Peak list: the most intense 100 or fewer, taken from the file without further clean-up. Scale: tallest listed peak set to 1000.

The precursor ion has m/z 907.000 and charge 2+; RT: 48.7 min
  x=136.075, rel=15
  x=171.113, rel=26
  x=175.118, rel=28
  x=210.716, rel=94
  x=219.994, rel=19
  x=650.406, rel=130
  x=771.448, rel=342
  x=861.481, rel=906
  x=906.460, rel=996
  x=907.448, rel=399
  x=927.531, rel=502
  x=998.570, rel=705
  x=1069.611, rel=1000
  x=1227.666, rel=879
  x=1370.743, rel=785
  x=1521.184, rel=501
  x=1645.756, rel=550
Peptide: AVLSSGASAAAGVGALAVAGGR
Confidence in the match: 0.90
Modified residues: none
Theoretical neutral mass: 1811.9854 Da
Explained intensity: 44%
Backbone bonds with an ion: 7 of 21
Protein's organism: Chlamydomonas reinhardtii
Observed mass: 1811.985 Da
Order not fixed by the main ion series: A1-V2, L3-A7, S8-A9, G12-V13, G14-G21
Annotated peaks: y_1 +R = 175.118, y_9 = 771.448, y_11 +GV = 927.531, y_12 +A = 998.570, y_13 +A = 1069.611, y_15 +SA = 1227.666, b_2 +AV = 171.113

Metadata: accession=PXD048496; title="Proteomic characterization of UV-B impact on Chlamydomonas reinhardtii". The specimen is from Chlamydomonas reinhardtii. Sample details: material: cells, membrane-enriched pellet; treatment: UV-B; time: 16 h; medium: High Salt Medium. The protease here was trypsin. The data come from Q Exactive HF.